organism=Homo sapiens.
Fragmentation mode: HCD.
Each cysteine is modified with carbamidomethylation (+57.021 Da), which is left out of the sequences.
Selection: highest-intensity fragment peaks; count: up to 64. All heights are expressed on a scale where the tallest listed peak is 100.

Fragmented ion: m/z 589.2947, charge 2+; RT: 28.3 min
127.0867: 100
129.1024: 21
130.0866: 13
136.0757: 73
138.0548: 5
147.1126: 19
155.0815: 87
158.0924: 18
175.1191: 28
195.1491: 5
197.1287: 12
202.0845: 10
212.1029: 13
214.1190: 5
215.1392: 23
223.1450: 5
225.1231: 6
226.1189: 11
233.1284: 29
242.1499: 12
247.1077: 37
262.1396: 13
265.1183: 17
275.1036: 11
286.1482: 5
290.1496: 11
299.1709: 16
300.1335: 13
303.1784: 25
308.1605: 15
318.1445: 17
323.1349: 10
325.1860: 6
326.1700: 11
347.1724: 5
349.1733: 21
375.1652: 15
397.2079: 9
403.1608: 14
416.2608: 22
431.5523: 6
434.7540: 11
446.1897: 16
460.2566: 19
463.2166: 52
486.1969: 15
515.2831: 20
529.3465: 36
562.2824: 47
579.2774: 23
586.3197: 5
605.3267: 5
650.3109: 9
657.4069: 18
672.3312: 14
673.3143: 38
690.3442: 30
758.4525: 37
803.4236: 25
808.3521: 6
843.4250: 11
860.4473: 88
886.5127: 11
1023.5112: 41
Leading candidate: GPYGLQVNSDK
Chance of being right: 0.99
Elemental formula: C51H80N14O18; Monoisotopic mass: 1176.5775 Da; Bond coverage: 9 of 10; Protein: HEPACAM family member 2 (HEPACAM2, A8MVW5); Position in protein: 240-250
Peak assignments: 127.0867 a2, 129.1024 y1-H2O, 130.0866 y1-NH3, 136.0757 Imm-Y, 147.1126 y1, 155.0815 b2, 214.1190 VN internal, 242.1499 LQ internal, 262.1396 y2, 290.1496 a3, 299.1709 GLQ internal, 300.1335 b3-H2O, 318.1445 b3, 347.1724 a4, 349.1733 y3, 375.1652 b4, 446.1897 y4-NH3, 463.2166 y4, 562.2824 y5, 672.3312 y6-H2O, 673.3143 y6-NH3, 690.3442 y6, 803.4236 y7, 843.4250 y8-NH3, 860.4473 y8, 1023.5112 y9